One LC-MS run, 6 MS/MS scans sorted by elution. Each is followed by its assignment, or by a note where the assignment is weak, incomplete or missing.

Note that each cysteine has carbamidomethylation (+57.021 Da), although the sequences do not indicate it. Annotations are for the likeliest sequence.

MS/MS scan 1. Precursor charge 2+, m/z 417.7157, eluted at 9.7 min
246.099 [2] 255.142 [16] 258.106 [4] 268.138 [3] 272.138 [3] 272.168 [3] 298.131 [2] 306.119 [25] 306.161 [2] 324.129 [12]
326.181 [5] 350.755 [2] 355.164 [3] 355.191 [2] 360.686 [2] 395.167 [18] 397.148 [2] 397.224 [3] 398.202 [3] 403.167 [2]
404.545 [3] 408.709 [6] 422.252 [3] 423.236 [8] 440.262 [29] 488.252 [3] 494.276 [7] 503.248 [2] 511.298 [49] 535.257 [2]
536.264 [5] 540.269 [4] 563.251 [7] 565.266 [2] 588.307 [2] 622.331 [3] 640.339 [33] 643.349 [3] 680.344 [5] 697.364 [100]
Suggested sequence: no peptide assigned
Precursor neutral mass: 833.417 Da

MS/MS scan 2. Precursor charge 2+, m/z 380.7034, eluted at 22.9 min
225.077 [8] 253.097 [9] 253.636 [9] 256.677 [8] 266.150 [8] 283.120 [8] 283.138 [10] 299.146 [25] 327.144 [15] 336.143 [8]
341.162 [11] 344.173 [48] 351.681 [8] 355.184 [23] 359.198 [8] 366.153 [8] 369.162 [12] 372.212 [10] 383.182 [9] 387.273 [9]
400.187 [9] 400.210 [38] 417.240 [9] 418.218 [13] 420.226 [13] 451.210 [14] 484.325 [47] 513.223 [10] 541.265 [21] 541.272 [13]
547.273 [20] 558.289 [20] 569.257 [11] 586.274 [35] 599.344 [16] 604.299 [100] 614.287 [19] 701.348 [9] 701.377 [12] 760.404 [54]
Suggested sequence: unknown
Precursor neutral mass: 759.392 Da

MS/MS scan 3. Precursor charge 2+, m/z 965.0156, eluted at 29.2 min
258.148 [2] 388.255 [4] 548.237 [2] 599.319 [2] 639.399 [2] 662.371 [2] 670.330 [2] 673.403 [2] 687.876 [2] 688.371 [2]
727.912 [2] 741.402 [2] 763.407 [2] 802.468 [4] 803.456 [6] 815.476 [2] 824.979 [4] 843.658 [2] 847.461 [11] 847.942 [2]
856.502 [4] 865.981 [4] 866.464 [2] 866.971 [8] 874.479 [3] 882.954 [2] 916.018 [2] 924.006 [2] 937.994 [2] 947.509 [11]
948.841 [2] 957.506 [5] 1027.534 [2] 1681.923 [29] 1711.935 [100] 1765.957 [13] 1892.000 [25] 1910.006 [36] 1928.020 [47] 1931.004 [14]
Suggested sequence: no peptide assigned
Precursor neutral mass: 1928.017 Da

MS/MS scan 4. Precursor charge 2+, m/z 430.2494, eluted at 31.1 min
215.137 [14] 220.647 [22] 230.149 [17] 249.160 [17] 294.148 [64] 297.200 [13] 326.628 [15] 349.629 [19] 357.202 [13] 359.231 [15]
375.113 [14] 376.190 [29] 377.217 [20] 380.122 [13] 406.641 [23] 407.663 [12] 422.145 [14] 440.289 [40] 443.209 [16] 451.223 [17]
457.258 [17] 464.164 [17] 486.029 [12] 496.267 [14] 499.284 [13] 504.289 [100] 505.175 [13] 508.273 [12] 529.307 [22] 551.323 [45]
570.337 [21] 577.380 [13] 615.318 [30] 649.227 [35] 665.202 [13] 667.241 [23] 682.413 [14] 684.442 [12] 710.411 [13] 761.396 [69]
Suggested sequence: no peptide assigned
Precursor neutral mass: 858.484 Da

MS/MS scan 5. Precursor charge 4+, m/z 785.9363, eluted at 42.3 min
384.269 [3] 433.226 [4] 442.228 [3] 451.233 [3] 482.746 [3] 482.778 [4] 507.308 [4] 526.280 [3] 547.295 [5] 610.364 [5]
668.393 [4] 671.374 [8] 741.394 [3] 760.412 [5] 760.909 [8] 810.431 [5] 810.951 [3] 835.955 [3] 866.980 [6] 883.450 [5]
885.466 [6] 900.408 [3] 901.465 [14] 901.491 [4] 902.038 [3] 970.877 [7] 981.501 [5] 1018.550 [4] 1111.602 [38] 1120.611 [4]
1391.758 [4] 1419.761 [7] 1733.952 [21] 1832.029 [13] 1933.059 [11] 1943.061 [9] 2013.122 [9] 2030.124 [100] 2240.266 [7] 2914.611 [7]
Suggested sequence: no confident match
Precursor neutral mass: 3139.716 Da

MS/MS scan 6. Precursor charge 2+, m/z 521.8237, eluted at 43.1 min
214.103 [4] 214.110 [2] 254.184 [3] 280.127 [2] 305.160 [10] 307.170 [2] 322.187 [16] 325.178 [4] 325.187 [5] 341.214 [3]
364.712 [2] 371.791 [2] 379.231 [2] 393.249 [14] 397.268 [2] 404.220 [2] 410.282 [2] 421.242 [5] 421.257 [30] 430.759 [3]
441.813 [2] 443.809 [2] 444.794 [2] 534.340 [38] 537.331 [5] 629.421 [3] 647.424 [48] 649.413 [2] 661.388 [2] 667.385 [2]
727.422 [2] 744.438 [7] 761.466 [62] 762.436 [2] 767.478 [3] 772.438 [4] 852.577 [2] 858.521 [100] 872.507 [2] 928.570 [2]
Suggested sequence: not identified
Precursor neutral mass: 1041.633 Da

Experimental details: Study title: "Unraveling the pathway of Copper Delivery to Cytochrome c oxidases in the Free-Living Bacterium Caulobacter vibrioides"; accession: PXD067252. Organism(s): Caulobacter vibrioides NA1000. The sample: strain: NA1000; material: whole cells. Proteins were proteolysed with trypsin. The instrument in this experiment was timsTOF Pro.